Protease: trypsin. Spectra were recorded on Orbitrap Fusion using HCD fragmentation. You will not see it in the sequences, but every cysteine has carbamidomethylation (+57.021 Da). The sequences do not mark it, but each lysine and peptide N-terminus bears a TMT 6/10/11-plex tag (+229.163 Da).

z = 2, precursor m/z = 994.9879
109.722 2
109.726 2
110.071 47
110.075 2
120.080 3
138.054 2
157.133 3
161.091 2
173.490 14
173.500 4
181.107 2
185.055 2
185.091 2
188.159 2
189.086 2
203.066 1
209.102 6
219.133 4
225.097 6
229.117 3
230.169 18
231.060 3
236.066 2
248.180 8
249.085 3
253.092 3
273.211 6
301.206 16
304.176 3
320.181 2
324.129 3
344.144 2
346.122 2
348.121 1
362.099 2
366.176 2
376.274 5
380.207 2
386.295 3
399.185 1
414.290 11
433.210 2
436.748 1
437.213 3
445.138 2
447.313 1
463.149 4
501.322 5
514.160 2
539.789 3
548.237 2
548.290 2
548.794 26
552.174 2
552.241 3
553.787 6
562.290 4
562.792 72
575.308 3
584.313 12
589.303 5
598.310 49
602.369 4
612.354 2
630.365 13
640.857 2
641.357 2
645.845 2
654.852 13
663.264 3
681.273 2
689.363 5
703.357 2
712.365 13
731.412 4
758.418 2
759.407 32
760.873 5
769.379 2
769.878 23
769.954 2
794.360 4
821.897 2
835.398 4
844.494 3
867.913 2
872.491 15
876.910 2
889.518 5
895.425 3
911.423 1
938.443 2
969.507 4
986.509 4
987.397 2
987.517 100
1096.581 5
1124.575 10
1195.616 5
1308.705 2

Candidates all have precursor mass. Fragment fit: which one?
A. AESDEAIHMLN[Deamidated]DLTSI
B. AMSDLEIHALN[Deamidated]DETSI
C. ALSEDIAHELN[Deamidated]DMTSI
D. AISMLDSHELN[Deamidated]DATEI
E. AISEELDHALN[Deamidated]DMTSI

(E)

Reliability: 99%
Annotated peaks:
219.133	y2
320.181	y3
681.273	y6
794.360	y7
301.206	b1
414.290	b2
501.322	b3
630.365	b4
759.407	b5
872.491	b6
987.517	b7
1124.575	b8
562.792	b8++
1195.616	b9
598.310	b9++
1308.705	b10
654.852	b10++
712.365	b11++
769.878	b12++
835.398	b13++
433.210	y4-H2O
548.237	y5-H2O
663.264	y6-H2O
612.354	b4-H2O
969.507	b7-H2O
553.787	b8-H2O++
589.303	b9-H2O++
645.845	b10-H2O++
703.357	b11-H2O++
760.873	b12-H2O++
876.910	b14-H2O++
273.211	a1
386.295	a2
602.369	a4
731.412	a5
844.494	a6
1096.581	a8
161.091	TS-CO internal
181.107	HA-CO internal
189.086	TS internal
203.066	N[Deamidated]D-CO internal
209.102	HA internal
225.097	DH-CO internal
229.117	LD internal
231.060	N[Deamidated]D internal
253.092	DH internal
324.129	DHA internal
344.144	LN[Deamidated]D internal
346.122	SEE internal
348.121	DMT internal
362.099	N[Deamidated]DM internal
366.176	LDH internal
437.213	LDHA internal
463.149	N[Deamidated]DMT internal
110.071	Imm-H
230.169	tag ion